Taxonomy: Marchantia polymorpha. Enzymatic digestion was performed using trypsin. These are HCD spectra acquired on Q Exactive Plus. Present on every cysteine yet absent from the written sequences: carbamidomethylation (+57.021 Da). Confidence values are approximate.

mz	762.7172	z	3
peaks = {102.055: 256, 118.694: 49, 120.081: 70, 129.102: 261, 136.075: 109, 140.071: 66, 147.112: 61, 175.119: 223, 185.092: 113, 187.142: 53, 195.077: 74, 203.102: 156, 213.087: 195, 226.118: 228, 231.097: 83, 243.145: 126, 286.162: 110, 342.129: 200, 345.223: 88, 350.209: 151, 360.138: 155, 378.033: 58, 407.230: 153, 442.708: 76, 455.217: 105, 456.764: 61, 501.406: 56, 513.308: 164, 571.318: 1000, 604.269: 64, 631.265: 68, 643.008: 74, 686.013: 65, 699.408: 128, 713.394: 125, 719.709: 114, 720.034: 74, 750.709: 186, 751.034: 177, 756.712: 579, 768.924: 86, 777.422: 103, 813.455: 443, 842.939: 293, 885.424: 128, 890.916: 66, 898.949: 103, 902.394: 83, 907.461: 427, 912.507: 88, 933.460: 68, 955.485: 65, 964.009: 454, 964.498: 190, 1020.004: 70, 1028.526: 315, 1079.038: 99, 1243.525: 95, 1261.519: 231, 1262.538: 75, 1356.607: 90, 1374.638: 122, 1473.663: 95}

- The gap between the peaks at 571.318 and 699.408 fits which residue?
  The match is lysine (K): gap 128.090, residue mass 128.095.

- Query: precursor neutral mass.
  2285.130 Da [(m/z − 1.00728) × 3].

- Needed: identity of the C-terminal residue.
  R = arginine.

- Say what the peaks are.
  175.119 y1+, 345.223 y3+, 571.318 y5+, 286.162 y5++, 699.408 y6+, 350.209 y6++, 813.455 y7+, 407.230 y7++, 456.764 y8++, 513.308 y9++, 713.394 y12++, 777.422 y13++, 842.939 y14++, 907.461 y15++, 964.009 y16++, 643.008 y16+++, 1028.526 y17++, 1079.038 y18++, 231.097 b2+, 360.138 b3+, 1261.519 b10+, 631.265 b10++, 1473.663 b12+, 898.949 y15-NH3++, 955.485 y16-NH3++, 1020.004 y17-NH3++, 213.087 b2-H2O+, 342.129 b3-H2O+, 455.217 b4-H2O+, 1243.525 b10-H2O+, 1356.607 b11-H2O+, 102.055 a1+, 203.102 a2+, 756.712 prec-H2O+++, 243.145 internal NK

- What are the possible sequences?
  - ETELEMQREDLVNKPEAVR (confidence 0.99)